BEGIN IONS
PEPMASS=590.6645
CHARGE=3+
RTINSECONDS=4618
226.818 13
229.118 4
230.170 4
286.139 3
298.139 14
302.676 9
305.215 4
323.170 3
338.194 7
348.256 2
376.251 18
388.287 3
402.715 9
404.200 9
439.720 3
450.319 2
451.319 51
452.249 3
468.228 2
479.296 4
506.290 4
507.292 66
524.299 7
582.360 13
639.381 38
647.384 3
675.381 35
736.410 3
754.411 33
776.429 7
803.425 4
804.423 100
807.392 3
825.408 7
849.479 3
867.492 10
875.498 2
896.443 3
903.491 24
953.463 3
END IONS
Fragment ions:
internal EV 229.118
internal LDG 286.139
internal PAE 298.139
tag ion 305.215
a1 348.256
b1 376.251
y1 451.319
a2 479.296
b2 507.292
y2 582.360
y3 639.381
a4 647.384
b4 675.381
y4 754.411
a5 776.429
b5 804.423
y5-H2O 849.479
y5 867.492
a6 875.498
b6 903.491
Possible sequences: {"(+304.21)-AMPAEVLDGMK(+304.21)": "99%"}
Mods: a TMTpro tag on the N-terminus and a TMTpro tag on K11
Formula: C65[13C]14H134N14[15N]4O22S2
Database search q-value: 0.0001
Source protein: 3-oxoacyl-ACP reductase (B9G79_16915, A0A1Z3NCE0)
Species: Bdellovibrio bacteriovorus
Neutral mass: 1768.972 Da

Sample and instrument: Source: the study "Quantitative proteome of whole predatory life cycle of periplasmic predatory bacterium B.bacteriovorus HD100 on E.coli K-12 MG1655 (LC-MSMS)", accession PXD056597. The biological source of the sample is Bdellovibrio bacteriovorus HD100. The sample: strain: HD100 and K-12 MG1655; material: cell pellet; genotype: wild type; medium: Ca/HEPES buffer. The digestion used trypsin. The instrument in this experiment was Orbitrap Fusion Lumos.